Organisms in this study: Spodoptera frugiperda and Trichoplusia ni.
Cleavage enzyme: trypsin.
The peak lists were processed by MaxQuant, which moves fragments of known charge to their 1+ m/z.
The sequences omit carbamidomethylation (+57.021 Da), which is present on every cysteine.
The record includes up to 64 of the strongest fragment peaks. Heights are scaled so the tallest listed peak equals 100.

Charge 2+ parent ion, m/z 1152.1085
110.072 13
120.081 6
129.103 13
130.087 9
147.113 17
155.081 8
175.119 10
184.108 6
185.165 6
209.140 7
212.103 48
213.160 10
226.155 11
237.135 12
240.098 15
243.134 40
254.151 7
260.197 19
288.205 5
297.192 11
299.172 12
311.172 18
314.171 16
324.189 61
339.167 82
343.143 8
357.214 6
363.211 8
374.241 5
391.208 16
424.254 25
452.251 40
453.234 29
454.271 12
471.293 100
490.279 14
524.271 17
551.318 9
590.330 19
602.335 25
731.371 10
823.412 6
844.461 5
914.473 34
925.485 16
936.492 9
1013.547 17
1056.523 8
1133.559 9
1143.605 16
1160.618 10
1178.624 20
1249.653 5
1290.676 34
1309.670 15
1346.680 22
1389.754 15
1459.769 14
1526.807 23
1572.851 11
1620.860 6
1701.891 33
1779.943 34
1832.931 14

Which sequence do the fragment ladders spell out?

Precursor neutral mass is 2302.202 Da (m/z 1152.1085, charge state 2+).

The y series goes from the C-terminus, and its starting value is water plus a proton (19.018):
y1 147.113: +128.095 = K
y2 260.197: +113.084 = L/I
y3 374.241: +114.044 = N
y4 471.293: +97.052 = P
y5 602.335: +131.042 = M
y6 731.371: +129.036 = E
y7 844.461: +113.090 = L/I
y? 1143.605: +299.144 = a gap that may be L/I + W (this step gives no order)
y? 1290.676: +147.071 = F
y? 1389.754: +99.078 = V
y? 1526.807: +137.053 = H
y? 1779.943: +253.136 = a gap that may be P + R (this step gives no order)
End of the y ladder to MH+: 523.27 = a gap (residues unknown)

We read the b series from the N-terminus, starting from a proton (1.007):
b? 324.189: +323.182 = a gap (residues unknown)
b? 453.234: +129.045 = E
b? 524.271: +71.037 = A
b? 914.473: +390.202 = a gap (residues unknown)
b? 1013.547: +99.074 = V
b? 1160.618: +147.071 = F
b? 1346.680: +186.062 = a gap that may be W, or A + D, or E + G (this step gives no order)
b? 1459.769: +113.089 = L/I
b? 1572.851: +113.082 = L/I
b? 1701.891: +129.040 = E
b? 1832.931: +131.040 = M

These steps get as far as {323.182}EA{253.136}HVF{186.062}LLEMPNLK, leaving the gaps open. Each L may be isoleucine.

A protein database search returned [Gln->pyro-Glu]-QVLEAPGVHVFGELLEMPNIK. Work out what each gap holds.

Gap 323.182 -> [Gln->pyro-Glu]-QVL (323.185)
Gap 253.136 -> PGV (253.143)
Gap 186.062 -> GE (186.064)
Calculated mass 2302.203 Da; observed 2302.202 Da.

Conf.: very strong, 99%
Annotated peaks: 110.072: imm(H), 120.081: imm(F), 129.103: y1-18, 130.087: y1-17, 147.113: y1, 155.081: int. PG, 184.108: int. PN-28, 185.165: int. VL-28, 209.140: int. VH-28, 212.103: int. PN, 213.160: int. VL, 237.135: int. VH, 243.134: int. LE, 254.151: int. PGV, 260.197: y2, 314.171: int. LEA, 324.189: b3, 343.143: int. MPN, 357.214: y3-17, 374.241: y3, 391.208: int. PGVH, 453.234: b4, 454.271: y4-17, 471.293: y4, 490.279: int. PGVHV, 524.271: b5, 602.335: y5, 731.371: y6, 844.461: y7, 914.473: b9, 1013.547: b10, 1143.605: y10, 1160.618: b11, 1290.676: y11, 1346.680: b13, 1389.754: y12, 1459.769: b14, 1526.807: y13, 1572.851: b15, 1701.891: b16, 1779.943: y16, 1832.931: b17